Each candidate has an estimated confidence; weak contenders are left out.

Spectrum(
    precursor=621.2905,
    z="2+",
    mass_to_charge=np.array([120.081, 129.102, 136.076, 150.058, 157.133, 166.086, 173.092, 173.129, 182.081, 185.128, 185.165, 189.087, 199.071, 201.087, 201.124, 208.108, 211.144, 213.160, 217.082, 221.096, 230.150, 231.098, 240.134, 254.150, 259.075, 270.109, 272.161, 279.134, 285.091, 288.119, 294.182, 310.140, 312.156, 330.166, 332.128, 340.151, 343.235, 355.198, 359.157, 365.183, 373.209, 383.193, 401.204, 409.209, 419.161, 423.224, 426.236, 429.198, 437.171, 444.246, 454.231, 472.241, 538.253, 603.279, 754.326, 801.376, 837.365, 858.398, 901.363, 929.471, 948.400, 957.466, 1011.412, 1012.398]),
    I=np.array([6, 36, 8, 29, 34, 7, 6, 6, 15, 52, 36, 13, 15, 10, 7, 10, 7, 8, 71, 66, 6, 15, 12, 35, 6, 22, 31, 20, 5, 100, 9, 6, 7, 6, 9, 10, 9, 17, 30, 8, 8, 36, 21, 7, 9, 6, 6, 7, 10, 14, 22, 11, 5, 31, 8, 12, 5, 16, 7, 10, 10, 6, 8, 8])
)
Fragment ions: 185.165 = a2, 948.400 = b8, 294.182 = y2, 754.326 = y6, 213.160 = b2, 1011.412 = y8-H2O, 1012.398 = y8-NH3, 901.363 = y7, 166.086 = y1, 120.081 = imm(F), 423.224 = y3, 538.253 = y4, 837.365 = y7-CH4SO
Suggested sequence: VIQM(+15.99)TDDEKF
Certainty: 0.90
Formula: C53H84N12O20S
Theoretical neutral mass: 1240.5646 Da
Error: +1.5 ppm
Matched intensity: 11%
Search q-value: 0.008
Protein match: Tryptophan--tRNA ligase, cytoplasmic (wars-1, G5EDY2)
Organism: Caenorhabditis elegans

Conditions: Sample source (organism): Caenorhabditis elegans. Digestion: chymotrypsin.